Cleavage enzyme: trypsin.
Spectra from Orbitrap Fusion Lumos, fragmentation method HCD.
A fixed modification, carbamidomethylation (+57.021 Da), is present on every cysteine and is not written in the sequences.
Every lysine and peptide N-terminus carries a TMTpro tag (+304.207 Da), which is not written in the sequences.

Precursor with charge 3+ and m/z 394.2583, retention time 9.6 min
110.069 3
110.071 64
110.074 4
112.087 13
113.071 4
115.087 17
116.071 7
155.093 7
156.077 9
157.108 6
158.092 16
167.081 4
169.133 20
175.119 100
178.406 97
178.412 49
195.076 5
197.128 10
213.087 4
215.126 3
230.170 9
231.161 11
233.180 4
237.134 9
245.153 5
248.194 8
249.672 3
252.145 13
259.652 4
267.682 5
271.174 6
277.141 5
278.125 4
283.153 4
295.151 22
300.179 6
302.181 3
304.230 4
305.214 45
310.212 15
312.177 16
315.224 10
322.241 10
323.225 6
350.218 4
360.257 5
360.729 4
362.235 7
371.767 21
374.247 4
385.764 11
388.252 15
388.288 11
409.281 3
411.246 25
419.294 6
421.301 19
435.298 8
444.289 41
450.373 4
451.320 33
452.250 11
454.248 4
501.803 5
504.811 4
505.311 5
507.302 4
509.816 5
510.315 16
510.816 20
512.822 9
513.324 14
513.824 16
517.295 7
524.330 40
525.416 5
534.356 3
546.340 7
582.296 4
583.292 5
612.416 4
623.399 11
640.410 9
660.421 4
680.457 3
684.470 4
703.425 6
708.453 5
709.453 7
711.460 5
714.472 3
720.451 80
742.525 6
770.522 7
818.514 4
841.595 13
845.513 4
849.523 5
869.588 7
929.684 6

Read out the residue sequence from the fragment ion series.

At charge 3+, a precursor m/z of 394.2583 gives a neutral mass of 1179.753 Da.

y ions: C-terminus first, starting mass water plus a proton (19.018):
y1 175.119: +156.101 = R
y2 312.177: +137.058 = H
y3 411.246: +99.069 = V
y4 524.330: +113.084 = L/I
y5 623.399: +99.069 = V
y6 720.451: +97.052 = P
Remainder from the last y ion to MH+: 460.31 = R with the terminal +304.21

In the b series, reading runs from the N-terminus and begins at a proton (1.007):
b ion 770.522: +769.515 = a stretch of undetermined residues
b ion 869.588: +99.066 = V
MH+ - H2O - last b ion: 293.16 = possibly H + R

This spectrum was matched to RPVIVHR, which has a computed mass of 1179.753 Da. The steps do not tell L from I, so the letters chosen there are not shown by the ladders.

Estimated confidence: 99%
Matched peaks: 110.071 -> Imm-H, 112.087 -> Imm-R-17, 157.108 -> y1-18, 158.092 -> y1-17, 175.119 -> y1, 231.161 -> b1(2+), 271.174 -> b2-17(2+), 295.151 -> y2-17, 305.214 -> tag ion, 310.212 -> int(PVI), 312.177 -> y2, 350.218 -> int(IVH), 360.729 -> y6(2+), 385.764 -> b4(2+), 388.252 -> p-18(3+), 409.281 -> int(PVIV), 411.246 -> y3, 435.298 -> b5(2+), 507.302 -> y4-17, 524.330 -> y4, 546.340 -> int(PVIVH), 623.399 -> y5, 640.410 -> b3-17, 703.425 -> y6-17, 720.451 -> y6, 742.525 -> a4, 770.522 -> b4, 841.595 -> a5, 869.588 -> b5